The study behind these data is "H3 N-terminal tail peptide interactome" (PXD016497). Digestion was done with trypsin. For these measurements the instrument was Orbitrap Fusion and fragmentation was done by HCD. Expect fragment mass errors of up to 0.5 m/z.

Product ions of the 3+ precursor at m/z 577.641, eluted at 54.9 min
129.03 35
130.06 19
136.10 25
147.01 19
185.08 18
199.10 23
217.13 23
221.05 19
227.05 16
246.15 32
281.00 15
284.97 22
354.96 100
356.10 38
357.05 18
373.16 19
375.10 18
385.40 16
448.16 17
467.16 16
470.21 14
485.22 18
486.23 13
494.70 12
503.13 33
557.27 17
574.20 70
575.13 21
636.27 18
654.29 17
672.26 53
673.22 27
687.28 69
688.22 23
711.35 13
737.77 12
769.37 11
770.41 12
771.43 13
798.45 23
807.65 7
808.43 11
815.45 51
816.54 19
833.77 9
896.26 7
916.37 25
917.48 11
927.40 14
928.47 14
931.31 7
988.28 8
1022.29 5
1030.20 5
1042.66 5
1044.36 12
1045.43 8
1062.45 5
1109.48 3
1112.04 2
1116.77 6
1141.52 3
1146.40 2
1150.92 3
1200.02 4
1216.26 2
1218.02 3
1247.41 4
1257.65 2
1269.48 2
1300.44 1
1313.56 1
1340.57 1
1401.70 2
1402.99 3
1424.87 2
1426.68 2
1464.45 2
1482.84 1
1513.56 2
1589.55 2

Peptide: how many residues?
15 residues.

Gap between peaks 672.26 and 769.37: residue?
The spacing of 97.11 matches proline (P), whose residue mass is 97.05.

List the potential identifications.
{"KEVISDPFQLAQEAR": 0.99}

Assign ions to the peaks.
ion	m/z
y_2	246.15
y_3	375.10
y_4	503.13
y_5	574.20
y_6	687.28
y_7	815.45
y_13++	737.77
b_4	470.21
b_5	557.27
b_6	672.26
b_7	769.37
b_7++	385.40
b_8	916.37
b_9	1044.36
y_4-H2O	485.22
b_6-H2O	654.29
y_5 isotope	575.13
b_6 isotope	673.22
y_6 isotope	688.22
y_7 isotope	816.54
b_8 isotope	917.48
b_9 isotope	1045.43

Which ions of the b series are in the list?
b4, b5, b6, b7, b8 and b9.